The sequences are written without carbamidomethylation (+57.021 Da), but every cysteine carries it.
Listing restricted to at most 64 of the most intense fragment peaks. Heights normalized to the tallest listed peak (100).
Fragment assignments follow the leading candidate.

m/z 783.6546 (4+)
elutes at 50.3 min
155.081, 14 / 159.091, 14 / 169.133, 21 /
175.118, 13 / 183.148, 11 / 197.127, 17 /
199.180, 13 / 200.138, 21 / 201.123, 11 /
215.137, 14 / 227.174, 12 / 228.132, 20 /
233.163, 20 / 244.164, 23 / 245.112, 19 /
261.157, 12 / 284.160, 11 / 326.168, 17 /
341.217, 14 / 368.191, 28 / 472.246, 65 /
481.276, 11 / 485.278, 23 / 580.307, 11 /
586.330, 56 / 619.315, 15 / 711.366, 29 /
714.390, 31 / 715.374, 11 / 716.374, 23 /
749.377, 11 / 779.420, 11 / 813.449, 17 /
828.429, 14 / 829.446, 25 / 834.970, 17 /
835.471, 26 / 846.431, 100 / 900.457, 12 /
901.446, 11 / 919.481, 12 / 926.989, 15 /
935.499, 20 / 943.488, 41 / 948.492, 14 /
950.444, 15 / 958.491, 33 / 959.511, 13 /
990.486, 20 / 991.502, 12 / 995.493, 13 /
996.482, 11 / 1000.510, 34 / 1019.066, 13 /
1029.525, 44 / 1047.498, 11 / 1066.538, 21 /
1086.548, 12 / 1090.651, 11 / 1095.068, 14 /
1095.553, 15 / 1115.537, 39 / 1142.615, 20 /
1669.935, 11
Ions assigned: 244.164 (y2), 749.377 (y6), 846.431 (y7), 943.488 (y8), 472.246 (y8^2+), 1000.510 (y9), 1115.537 (y10), 995.493 (y18^2+), 716.374 (b7), 829.446 (b8), 958.491 (b9), 1029.525 (b10), 1142.615 (b11), 834.970 (b16^2+), 935.499 (b18^2+), 1066.538 (b20^2+), 711.366 (b20^3+), 1095.068 (b21^2+), 828.429 (y7-18), 900.457 (y16-18^2+), 926.989 (b18-17^2+), 1086.548 (b21-17^2+), 155.081 (internal GP), 199.180 (internal LL-28), 200.138 (internal LN-28), 227.174 (internal LL), 228.132 (internal LN), 341.217 (internal LLN), 159.091 (W immonium), 835.471 (b16^2+ isotope)
Interpretation: KWVSGTGIEAIGDKLLNSFDGPPTFEQPK, high
Elemental formula: C143H219N35O44 | Calculated monoisotopic mass: 3130.5975 Da | Mass error: -2.6 ppm | Observed mass: 3130.589 Da | Stretches of unproven order: K1-G7, G12-L16, N17-S18, T24-Q27, P28-K29

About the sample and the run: The biological source of the sample is Nicotiana benthamiana. Conditions of this sample: material: leaf; treatment: AZD-8055 (TOR inhibitor); dose: 10 µM. Proteins were cut into peptides with trypsin. Precursors were fragmented using HCD; instrument: Q Exactive.